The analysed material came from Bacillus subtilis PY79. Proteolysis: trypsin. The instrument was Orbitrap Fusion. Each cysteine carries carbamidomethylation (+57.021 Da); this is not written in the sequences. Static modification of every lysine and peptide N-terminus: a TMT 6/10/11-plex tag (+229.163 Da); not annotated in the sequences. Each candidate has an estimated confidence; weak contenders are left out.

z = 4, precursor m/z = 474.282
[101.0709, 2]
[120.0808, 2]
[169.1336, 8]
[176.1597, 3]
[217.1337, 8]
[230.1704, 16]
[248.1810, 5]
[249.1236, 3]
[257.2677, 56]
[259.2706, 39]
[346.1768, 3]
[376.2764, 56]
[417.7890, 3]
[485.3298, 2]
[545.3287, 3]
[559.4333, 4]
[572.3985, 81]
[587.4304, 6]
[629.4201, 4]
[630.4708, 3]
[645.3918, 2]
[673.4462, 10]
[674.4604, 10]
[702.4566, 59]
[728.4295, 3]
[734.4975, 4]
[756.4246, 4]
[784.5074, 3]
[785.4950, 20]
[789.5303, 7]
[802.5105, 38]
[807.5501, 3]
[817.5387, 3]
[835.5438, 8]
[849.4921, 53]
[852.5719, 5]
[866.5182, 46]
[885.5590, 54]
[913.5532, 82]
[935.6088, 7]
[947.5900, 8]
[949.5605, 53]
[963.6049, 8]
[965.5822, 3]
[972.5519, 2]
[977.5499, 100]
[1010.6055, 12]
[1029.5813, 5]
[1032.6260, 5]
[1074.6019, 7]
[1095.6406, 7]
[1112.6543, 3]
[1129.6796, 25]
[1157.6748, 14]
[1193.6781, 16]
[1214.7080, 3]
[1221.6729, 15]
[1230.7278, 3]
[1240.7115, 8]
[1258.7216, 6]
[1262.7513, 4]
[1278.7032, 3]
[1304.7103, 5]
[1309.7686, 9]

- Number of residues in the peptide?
  It contains 10 residues.

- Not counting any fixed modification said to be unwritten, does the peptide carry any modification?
  The answer is yes: oxidation on M3.

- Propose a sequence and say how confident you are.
  KDM[Oxidation]QPFTPVK, probability 0.99

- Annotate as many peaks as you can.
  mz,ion
101.07,imm Q
120.08,imm F
230.17,intact tag
249.12,internal FT
346.18,internal PFT
376.28,y1
559.43,a1
572.40,y3
587.43,b1
673.45,y4
674.46,a2
702.46,b2
785.50,b3-CH4SO
802.51,y5-H2O
849.49,b3
913.55,b4-CH4SO
949.56,a4
977.55,b4
1010.61,b5-CH4SO
1074.60,b5
1157.67,b6-CH4SO
1193.68,a6
1221.67,b6
1258.72,b7-CH4SO
1304.71,b7-H2O

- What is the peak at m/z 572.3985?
  m/z: 572.3985 | Ion: y3 | Description: the last 3 residues (PVK), charge 1+

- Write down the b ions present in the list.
  b1, b2, b3, b4, b5 and b6.

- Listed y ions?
  y1, y3 and y4.

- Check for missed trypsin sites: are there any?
  Cleavage did not occur after K1; the total is 1.